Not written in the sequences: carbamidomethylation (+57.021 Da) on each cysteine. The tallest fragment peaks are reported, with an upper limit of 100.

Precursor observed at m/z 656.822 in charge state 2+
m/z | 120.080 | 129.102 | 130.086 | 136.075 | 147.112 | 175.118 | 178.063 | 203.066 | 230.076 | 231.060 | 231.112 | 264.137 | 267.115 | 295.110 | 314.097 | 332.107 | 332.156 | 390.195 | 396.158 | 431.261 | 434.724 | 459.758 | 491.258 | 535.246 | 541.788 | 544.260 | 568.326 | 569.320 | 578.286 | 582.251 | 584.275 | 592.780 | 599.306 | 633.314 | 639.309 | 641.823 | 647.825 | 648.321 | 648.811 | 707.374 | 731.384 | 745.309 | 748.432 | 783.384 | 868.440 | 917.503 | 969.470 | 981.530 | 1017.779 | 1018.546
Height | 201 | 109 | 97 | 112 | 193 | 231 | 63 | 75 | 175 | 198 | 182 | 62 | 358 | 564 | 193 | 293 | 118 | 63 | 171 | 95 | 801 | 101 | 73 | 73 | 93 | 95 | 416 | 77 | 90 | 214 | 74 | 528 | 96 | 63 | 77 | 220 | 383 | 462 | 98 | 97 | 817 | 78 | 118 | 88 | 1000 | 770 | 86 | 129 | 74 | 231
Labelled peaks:
ion	m/z
Imm-F	120.080
Imm-Y	136.075
y1+	175.118
a2+	203.066
b2+	231.060
b3-H2O+	314.097
b3+	332.107
y6++	434.724
y8++	541.788
y4+	568.326
b5+	582.251
y9++	599.306
y5+	731.384
b6+	745.309
y6+	868.440
y7+	981.530
Peptide call: DDTIHYFFVR (99%)
PTMs: none | Monoisotopic mass: 1311.6248 Da | Intensity explained: 45% | Source protein: PH domain-containing protein (pkhm-2, A0A8S4QCL7) | Position in protein: 685-694 | Taxon: Caenorhabditis elegans | Measured neutral mass: 1311.629 Da

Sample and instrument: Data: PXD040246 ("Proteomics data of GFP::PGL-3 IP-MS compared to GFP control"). Taxon: Caenorhabditis elegans. The sample: material: embryos; treatment: heat stress (26 °C); extract: GFP-Trap immunoprecipitation. Protease: trypsin. Fragmentation was carried out by HCD, with Orbitrap Exploris 480 as the instrument.